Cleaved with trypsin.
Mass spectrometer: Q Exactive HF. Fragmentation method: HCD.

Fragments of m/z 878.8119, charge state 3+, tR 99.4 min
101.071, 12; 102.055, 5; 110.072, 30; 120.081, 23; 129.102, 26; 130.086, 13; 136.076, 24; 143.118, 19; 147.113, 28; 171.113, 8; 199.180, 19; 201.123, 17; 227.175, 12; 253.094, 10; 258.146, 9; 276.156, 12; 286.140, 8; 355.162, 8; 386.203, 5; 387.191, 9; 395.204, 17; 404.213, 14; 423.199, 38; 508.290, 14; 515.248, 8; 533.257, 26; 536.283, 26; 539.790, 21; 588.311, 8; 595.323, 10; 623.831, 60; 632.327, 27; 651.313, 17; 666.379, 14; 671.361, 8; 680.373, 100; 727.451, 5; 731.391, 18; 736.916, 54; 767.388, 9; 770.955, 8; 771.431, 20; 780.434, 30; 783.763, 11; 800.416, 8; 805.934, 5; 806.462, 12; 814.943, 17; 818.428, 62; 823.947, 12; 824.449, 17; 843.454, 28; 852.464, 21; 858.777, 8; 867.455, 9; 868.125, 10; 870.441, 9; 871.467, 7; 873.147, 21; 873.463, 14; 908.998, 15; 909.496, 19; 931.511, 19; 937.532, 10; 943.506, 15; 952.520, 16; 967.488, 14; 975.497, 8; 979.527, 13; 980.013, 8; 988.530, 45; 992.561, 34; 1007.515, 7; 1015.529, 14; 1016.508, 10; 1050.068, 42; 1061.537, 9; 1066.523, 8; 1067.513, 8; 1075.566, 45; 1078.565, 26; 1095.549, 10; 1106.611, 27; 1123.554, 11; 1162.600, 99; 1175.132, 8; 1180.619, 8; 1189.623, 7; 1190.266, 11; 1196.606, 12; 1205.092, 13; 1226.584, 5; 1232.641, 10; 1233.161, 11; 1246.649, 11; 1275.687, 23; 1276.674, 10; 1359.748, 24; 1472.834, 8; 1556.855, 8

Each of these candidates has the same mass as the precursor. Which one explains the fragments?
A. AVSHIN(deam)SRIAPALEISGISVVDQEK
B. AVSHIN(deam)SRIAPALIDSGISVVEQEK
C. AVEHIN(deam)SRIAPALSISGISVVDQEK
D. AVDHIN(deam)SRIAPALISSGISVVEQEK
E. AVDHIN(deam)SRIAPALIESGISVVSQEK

D, sequence AVDHIN(deam)SRIAPALISSGISVVEQEK.

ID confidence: 0.99
Fragment matches: [(101.07, "imm. Q"), (102.06, "imm. E"), (110.07, "imm. H"), (129.10, "y1-18"), (130.09, "y1-17"), (143.12, "a2"), (147.11, "y1"), (171.11, "b2"), (199.18, "int. LI-28"), (201.12, "int. IS"), (227.18, "int. LI"), (253.09, "int. DH"), (258.15, "a3"), (276.16, "y2"), (286.14, "b3"), (386.20, "y3-18"), (387.19, "y3-17"), (395.20, "a4"), (404.21, "y3"), (423.20, "b4"), (508.29, "a5"), (515.25, "y4-18"), (533.26, "y4"), (536.28, "b5"), (539.79, "b10(2+)"), (588.31, "b11(2+)"), (623.83, "b12(2+)"), (632.33, "y5"), (651.31, "b6"), (671.36, "b13-18(2+)"), (680.37, "b13(2+)"), (731.39, "y6"), (736.92, "b14(2+)"), (771.43, "b15-18(2+)"), (780.43, "b15(2+)"), (783.76, "y22(3+)"), (800.42, "y7-18"), (805.93, "y16-17(2+)"), (814.94, "b16-18(2+)"), (818.43, "y7"), (823.95, "b16(2+)"), (824.45, "b16(2+) iso1"), (843.45, "b17-18(2+)"), (852.46, "b17(2+)"), (873.15, "parent-17(3+)"), (909.00, "b18(2+)"), (909.50, "b18(2+) iso1"), (931.51, "y8"), (943.51, "b19-18(2+)"), (952.52, "b19(2+)"), (979.53, "a9"), (988.53, "y9"), (992.56, "y19(2+)"), (1007.52, "b9"), (1050.07, "y20(2+)"), (1061.54, "b10-17"), (1075.57, "y10"), (1078.57, "b10"), (1106.61, "y21(2+)"), (1162.60, "y11"), (1175.13, "y22(2+)"), (1232.64, "y23(2+)"), (1246.65, "b12"), (1275.69, "y12"), (1359.75, "b13"), (1472.83, "b14"), (1556.86, "y15")]